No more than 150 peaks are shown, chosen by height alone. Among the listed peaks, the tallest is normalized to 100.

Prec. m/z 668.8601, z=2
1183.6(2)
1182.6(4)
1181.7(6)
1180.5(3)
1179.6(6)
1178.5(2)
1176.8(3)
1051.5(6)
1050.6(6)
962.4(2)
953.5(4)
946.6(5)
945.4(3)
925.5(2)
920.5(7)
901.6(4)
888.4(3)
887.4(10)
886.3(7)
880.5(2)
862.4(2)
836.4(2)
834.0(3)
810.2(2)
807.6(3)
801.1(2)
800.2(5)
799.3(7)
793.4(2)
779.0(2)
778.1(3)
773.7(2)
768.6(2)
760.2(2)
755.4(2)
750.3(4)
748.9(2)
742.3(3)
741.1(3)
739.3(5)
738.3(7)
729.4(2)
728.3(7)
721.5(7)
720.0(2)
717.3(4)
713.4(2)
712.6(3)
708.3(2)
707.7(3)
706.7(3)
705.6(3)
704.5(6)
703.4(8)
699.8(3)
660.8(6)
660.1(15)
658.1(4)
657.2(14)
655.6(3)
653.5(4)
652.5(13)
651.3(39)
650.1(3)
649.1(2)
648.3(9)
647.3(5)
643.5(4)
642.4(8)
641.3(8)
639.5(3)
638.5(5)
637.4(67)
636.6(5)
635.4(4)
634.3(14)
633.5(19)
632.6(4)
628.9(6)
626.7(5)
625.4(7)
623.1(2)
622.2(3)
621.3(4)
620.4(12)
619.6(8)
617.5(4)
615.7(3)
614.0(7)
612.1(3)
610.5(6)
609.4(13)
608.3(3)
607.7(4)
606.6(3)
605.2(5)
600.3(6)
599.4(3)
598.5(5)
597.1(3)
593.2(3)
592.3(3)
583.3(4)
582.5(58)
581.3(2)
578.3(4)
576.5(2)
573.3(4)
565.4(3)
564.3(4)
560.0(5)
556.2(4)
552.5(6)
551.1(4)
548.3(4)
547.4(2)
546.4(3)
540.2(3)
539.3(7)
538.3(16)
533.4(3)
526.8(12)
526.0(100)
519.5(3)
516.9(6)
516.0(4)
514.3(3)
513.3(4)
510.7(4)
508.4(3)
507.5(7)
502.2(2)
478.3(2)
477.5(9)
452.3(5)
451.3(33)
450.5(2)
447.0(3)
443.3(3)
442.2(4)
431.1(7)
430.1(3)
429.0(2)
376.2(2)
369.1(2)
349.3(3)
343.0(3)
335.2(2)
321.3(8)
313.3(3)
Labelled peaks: 451.3 is y1 +K[TMTpro], 538.3 is y2 +S, 609.4 is y3 +A, 953.5 is y6 +SQE, 477.5 is y6²⁺, 1050.6 is y7 +P, 526.0 is y7²⁺, 582.5 is y8²⁺ +L, 728.3 is b6, 799.3 is b7 +A, 886.3 is b8 +S, 660.1 is parent-H2O²⁺, 452.3 is y1+i, 539.3 is y2+i, 610.5 is y3+i, 729.4 is b6+i, 800.2 is b7+i
Top candidate: [Acetyl]-MLPSQEASK[TMTpro] - near certain
Modified residues: acetylation on the N-terminus and a TMTpro tag on K9 | Mass error: +2.1 ppm | Intensity explained: 31% | Bond coverage: 6 of 8 | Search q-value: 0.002 | From protein: LHFPL tetraspan subfamily member 4 protein (LHFPL4, Q7Z7J7) | Species: Homo sapiens | Neutral mass: 1335.706 Da | Order not shown by the fragments: S4-E6

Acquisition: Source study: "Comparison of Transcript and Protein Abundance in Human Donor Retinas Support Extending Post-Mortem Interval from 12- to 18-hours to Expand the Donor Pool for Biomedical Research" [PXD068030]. The sample was sourced from Homo sapiens. Sample details: material: retina (macular punch inferior to fovea); mixed in multiplex: post-mortem interval 12 h and 18 h, 7 donors; fraction: high pH fraction 20% acetonitrile. Enzyme used for proteolysis: trypsin. Peptides were fragmented with CID and the spectra were recorded on Orbitrap Eclipse. Fragment tolerance: 0.5 m/z.